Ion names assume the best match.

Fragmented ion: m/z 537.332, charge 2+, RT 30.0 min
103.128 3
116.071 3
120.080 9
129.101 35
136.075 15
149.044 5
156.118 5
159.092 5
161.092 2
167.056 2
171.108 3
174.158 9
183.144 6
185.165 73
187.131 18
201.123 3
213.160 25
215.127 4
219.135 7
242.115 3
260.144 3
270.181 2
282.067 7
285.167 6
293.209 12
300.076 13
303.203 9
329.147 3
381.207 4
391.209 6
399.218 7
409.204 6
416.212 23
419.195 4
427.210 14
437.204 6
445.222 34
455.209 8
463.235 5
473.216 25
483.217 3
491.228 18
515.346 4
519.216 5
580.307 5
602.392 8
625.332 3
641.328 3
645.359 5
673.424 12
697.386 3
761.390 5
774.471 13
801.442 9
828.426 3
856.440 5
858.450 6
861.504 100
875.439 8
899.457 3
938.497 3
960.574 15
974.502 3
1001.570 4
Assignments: 129.101 [y1-18] | 185.165 [a2] | 213.160 [b2] | 270.181 [int(VLG)] | 303.203 [y3] | 602.392 [y6] | 673.424 [y7] | 774.471 [y8] | 861.504 [y9] | 960.574 [y10]
Best candidate: IVSTASVLGVK
ID confidence: 99%
Theoretical neutral mass: 1072.6492 Da
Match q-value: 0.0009

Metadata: Protease for the digest: trypsin.